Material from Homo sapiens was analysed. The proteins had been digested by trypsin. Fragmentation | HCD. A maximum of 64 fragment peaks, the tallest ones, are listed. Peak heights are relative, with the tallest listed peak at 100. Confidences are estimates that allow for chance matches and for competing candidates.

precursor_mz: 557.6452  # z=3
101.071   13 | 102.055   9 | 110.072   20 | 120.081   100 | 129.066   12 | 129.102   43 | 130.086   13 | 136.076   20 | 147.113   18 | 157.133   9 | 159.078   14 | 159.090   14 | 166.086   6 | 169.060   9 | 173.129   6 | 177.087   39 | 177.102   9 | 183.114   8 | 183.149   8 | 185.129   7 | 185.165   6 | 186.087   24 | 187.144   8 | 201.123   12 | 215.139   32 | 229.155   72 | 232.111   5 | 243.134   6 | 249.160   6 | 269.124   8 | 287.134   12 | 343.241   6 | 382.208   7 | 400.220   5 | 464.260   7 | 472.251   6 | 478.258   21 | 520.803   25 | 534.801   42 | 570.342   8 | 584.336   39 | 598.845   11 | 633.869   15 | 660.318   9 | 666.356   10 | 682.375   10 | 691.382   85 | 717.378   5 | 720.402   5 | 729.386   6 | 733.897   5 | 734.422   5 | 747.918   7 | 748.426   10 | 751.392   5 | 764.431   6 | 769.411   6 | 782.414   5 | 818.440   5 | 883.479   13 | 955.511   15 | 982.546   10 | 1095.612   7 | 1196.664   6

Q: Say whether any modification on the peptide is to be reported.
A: None to report.

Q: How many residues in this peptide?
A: It has 15 residues.

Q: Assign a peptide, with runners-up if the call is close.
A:
1) GQTLVYRHIVVDLSA (near certain)

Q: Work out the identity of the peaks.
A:
691.382  b12++
534.801  b9++
177.087  y2
584.336  b10++
215.139  internal-TL
186.087  b2
478.258  b8++
110.072  imm(H)
136.076  imm(Y)
955.511  b8
633.869  b11++
159.078  y2-H2O
101.071  imm(Q)
201.123  internal-LS
287.134  b3
682.375  b12-H2O++
748.426  b13++ M+1
169.060  b2-NH3
183.114  internal-LS-H2O
187.144  internal-TL-CO
269.124  b3-H2O
747.918  b13++
382.208  b4-H2O
173.129  internal-LS-CO
734.422  y13-H2O++
400.220  b4